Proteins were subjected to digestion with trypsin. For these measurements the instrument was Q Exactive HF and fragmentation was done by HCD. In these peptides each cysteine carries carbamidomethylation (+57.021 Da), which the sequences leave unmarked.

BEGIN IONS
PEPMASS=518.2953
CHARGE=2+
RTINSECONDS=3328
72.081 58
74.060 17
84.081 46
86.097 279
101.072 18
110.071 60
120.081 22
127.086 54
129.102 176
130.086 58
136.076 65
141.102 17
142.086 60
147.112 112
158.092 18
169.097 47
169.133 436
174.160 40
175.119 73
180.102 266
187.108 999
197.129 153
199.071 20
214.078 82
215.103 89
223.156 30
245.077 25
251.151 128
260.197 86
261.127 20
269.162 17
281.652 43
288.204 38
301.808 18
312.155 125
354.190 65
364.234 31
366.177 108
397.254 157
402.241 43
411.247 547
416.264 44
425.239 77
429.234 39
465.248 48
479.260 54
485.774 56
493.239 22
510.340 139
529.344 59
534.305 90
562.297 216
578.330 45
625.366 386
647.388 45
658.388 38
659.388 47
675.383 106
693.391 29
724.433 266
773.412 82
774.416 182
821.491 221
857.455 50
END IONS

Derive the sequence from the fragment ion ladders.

A neutral mass of 1034.576 Da follows from the precursor at m/z 518.2953 with charge 2+.

The y ions, taken from the C-terminus, build up from water plus a proton (19.018):
y1 147.112: +128.094 = K
y2 260.197: +113.085 = L/I
y3 397.254: +137.057 = H
y4 510.340: +113.086 = L/I
y5 625.366: +115.026 = D
y6 724.433: +99.067 = V
y7 821.491: +97.058 = P
Last y ion to whole peptide (MH+): 214.09 = a mass that would fit D + V

From the N-terminus, the b series, with one proton (1.007) as its origin:
b2 215.103: +214.096 = a mass that would fit D + V
b3 312.155: +97.052 = P

These singly charged ions give only part of the sequence: (214.096 Da)PVDLHLK. L is written for L/I.

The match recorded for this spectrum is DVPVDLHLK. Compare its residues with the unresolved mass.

DV accounts for the 214.096 gap (calc. 214.095).
Whole peptide: calculated 1034.576 Da, measured 1034.576.

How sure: near certain, 99%
Fragment annotation:
ion	m/z
imm V	72.081
imm K-NH3	84.081
imm L/I	86.097
imm H	110.071
y1-H2O	129.102
y1-NH3	130.086
y1	147.112
internal VP-CO	169.133
a2	187.108
internal VP	197.129
b2	215.103
internal LH-CO	223.156
internal LH	251.151
y2	260.197
b3	312.155
internal LHL	364.234
internal DLH	366.177
y3	397.254
y7-H2O 2+	402.241
y7 2+	411.247
internal PVDL	425.239
internal VDLH	465.248
internal DLHL	479.260
y4	510.340
internal PVDLH	562.297
y5	625.366
internal PVDLHL	675.383
y6	724.433
y7	821.491
Likely interfering peptide: LM[Oxidation]DELQLR/2 at m/z 517.27, with y1 175.119, b2 261.127, y2 288.204, y3 416.264, y4 529.344, y5 658.388, y6 773.412